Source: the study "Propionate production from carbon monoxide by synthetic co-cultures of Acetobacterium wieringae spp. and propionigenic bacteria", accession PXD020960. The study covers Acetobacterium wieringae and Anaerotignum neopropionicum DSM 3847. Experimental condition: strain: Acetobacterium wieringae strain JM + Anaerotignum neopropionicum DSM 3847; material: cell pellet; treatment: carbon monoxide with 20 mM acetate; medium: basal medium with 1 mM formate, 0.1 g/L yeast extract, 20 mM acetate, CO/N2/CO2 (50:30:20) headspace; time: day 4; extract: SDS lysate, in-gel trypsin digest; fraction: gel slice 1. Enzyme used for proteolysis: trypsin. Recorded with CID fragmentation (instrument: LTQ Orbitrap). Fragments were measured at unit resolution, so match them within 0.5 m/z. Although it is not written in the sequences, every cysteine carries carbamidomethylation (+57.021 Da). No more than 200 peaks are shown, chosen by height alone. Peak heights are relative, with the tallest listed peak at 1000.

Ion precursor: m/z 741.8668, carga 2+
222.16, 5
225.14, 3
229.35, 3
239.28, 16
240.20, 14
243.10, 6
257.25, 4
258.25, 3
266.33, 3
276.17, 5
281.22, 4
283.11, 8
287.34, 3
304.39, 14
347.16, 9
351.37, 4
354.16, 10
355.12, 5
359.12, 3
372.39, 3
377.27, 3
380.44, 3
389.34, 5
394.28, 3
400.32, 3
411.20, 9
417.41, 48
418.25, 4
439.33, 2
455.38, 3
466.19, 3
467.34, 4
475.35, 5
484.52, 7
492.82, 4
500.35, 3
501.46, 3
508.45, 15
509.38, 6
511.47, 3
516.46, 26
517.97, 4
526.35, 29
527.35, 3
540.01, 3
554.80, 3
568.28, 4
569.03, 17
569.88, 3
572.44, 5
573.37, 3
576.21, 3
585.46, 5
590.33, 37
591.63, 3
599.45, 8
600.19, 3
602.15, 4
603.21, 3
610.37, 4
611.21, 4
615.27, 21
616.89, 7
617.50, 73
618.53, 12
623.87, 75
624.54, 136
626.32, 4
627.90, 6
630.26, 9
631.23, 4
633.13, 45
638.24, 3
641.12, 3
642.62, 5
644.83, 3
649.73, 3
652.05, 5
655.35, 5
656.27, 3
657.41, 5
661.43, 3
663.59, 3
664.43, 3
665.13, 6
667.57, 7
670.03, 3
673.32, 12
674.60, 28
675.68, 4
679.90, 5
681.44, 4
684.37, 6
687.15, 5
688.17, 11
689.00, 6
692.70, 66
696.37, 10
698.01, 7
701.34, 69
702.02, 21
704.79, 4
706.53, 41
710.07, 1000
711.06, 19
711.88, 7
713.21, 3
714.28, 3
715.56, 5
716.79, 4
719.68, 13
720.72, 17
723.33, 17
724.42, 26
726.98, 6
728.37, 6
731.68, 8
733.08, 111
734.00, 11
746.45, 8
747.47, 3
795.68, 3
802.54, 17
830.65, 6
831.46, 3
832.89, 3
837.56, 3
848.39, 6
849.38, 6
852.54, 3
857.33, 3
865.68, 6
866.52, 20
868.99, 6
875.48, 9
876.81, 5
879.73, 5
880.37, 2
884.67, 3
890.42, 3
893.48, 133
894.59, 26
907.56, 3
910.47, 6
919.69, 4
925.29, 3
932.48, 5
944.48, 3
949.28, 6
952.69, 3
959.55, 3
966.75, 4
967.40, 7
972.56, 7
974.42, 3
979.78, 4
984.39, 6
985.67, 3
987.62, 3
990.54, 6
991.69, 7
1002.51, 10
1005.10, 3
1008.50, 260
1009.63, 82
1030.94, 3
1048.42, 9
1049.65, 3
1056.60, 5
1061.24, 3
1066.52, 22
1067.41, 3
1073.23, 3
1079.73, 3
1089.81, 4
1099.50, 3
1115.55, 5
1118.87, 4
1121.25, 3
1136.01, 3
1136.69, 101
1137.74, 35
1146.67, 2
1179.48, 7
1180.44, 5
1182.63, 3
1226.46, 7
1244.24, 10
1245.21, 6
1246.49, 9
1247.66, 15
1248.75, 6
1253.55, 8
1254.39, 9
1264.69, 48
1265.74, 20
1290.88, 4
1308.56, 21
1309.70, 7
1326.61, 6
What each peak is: y3 +LER at 417.41, y4 +V at 516.46, y5 +T at 617.50, y7 +FE at 893.48, y8 +D at 1008.50, y9 +K at 1136.69, y10 +Q at 1264.69, y10 2+ at 633.13, y11 2+ +M[Oxidation] at 706.53, b5 at 590.33, b7 +FE at 866.52, b9 +TV at 1066.52, b11 +LE at 1308.56, y10-H2O 2+ at 623.87, parent-H2O 2+ at 733.08, y3 13C at 418.25, y5 13C at 618.53, y7 13C at 894.59, y8 13C at 1009.63, b9 13C at 1067.41, y9 13C at 1137.74, y10 13C at 1265.74, b11 13C at 1309.70
Leading candidate: AM[Oxidation]QKDFETVLER, probability 99%
Molecular formula: C63H103N17O22S
Calculated mass: 1481.7184 Da
Explained intensity: 35%
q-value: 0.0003
Residues whose order the peaks leave open: F6-E7, L10-E11